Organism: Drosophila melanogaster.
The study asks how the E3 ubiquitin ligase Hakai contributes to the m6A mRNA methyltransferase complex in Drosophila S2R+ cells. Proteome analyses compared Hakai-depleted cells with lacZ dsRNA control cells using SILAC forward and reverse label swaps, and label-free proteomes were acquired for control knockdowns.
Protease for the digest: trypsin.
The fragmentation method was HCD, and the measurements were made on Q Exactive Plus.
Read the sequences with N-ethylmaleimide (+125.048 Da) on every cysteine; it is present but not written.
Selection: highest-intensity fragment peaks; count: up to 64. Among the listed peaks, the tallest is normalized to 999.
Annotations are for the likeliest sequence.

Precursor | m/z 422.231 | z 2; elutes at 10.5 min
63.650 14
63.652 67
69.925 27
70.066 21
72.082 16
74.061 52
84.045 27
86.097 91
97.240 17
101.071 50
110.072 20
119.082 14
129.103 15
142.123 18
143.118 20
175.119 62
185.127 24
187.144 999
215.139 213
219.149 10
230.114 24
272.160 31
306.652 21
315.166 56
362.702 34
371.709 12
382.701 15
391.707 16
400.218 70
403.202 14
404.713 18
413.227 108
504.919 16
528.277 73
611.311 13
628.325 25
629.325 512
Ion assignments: 185.127 y1 +R(+10), 272.160 y2 +S, 400.218 y3 +Q, 528.277 y4 +Q, 629.325 y5 +T, 315.166 y5 2+, 371.709 y6 2+ +I, 215.139 b2 +TI, 611.311 y5-H2O, 306.652 y5-NH3 2+, 362.702 y6-H2O 2+, 74.061 a1, 187.144 a2, 413.227 precursor-H2O 2+, 230.114 int TQ, 84.045 Q-NH3 immonium, 86.097 L/I immonium, 101.071 Q immonium
Likeliest peptide: TITQQSR(+10) (99%)
Mods: a heavy SILAC label on R7
Elemental formula: C27[13C]6H60N8[15N]4O13
Intensity explained: 85%
Bonds covered: 6 of 6
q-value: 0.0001
From protein: IGF-II mRNA-binding protein, isoform L (Imp, M9NF14)
Position in protein: 167-173
Species: Drosophila melanogaster
Measured neutral mass: 842.447 Da
Residues whose order the peaks leave open: none